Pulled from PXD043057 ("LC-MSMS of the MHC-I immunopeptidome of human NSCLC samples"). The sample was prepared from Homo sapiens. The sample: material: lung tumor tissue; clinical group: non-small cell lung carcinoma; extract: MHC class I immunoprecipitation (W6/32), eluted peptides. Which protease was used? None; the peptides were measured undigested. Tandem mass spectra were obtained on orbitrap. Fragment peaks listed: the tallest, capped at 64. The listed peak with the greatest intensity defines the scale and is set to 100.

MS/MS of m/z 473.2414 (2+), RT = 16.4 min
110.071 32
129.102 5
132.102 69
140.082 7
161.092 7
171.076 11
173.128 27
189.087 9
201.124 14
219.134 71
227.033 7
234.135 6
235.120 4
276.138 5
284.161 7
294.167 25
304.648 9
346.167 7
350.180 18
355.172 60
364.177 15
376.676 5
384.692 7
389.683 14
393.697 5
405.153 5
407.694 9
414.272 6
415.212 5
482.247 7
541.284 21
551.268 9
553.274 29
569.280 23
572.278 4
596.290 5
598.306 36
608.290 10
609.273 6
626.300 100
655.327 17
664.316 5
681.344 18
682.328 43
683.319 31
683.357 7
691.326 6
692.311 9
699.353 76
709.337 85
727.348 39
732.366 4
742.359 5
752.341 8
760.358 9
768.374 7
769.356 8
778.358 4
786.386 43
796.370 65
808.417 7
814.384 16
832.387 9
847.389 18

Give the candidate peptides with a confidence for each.
HRTSSGTSL
How sure: almost certain
Lower-ranked matches: none found

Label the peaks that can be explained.
110.071 -> imm(H); 132.102 -> y1; 161.092 -> internal TS-CO; 171.076 -> internal TS-H2O; 189.087 -> internal TS; 201.124 -> y2-H2O; 219.134 -> y2; 276.138 -> b5-H2O++; 294.167 -> b2; 304.648 -> b6-H2O++; 355.172 -> b7-H2O++; 364.177 -> b7++; 407.694 -> b8++; 482.247 -> b4; 541.284 -> a5; 551.268 -> y6; 569.280 -> b5; 598.306 -> a6; 608.290 -> b6-H2O; 609.273 -> b6-NH3; 626.300 -> b6; 699.353 -> a7; 709.337 -> b7-H2O; 727.348 -> b7; 786.386 -> a8; 796.370 -> b8-H2O; 808.417 -> y8; 814.384 -> b8

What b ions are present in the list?
b2, b4, b5, b6, b7 and b8.